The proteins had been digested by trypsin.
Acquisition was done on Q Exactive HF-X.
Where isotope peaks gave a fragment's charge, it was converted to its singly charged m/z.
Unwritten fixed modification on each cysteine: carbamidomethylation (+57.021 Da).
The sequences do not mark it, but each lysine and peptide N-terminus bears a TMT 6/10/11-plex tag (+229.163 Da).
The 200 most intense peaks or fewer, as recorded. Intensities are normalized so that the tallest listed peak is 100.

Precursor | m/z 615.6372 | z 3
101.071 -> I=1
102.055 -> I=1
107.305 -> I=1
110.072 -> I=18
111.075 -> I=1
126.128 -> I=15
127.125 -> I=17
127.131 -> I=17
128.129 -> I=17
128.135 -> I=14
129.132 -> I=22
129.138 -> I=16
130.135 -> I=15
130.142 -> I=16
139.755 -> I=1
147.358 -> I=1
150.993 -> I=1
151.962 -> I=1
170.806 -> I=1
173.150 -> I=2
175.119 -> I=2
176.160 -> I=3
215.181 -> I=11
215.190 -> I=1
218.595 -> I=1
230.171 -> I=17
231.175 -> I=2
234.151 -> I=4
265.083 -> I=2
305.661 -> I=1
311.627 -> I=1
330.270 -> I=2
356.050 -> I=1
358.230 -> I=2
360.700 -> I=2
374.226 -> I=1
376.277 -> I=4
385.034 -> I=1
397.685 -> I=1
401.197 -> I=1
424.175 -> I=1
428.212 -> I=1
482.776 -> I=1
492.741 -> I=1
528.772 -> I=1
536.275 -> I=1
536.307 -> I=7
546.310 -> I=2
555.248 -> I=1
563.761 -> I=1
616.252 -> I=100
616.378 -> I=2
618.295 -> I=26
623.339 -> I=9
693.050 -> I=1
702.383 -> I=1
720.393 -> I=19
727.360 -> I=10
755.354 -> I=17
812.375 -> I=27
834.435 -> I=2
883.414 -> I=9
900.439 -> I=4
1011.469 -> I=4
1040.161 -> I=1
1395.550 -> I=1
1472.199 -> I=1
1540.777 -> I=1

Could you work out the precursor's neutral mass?
A neutral mass of 1843.890 Da follows from (m/z − 1.00728) × 3.

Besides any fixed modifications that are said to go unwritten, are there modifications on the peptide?
The answer is no.

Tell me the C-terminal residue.
Lysine (K).

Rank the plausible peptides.
GSEDHGAQNPSCK [99%]

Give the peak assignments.
101.071  Q immonium
102.055  E immonium
110.072  H immonium
111.075  H immonium isotope
126.128  reporter ion
127.125  reporter ion
127.131  reporter ion
128.129  reporter ion
128.135  reporter ion
129.132  reporter ion
129.138  reporter ion
130.135  reporter ion
130.142  reporter ion
230.171  cleaved tag
231.175  cleaved tag isotope
360.700  y4²⁺
374.226  b2
376.277  y1
397.685  b6-H2O²⁺
536.307  y2
618.295  b4
623.339  y3
702.383  y4-H2O
720.393  y4
727.360  a5
755.354  b5
812.375  b6
834.435  y5
883.414  b7
1011.469  b8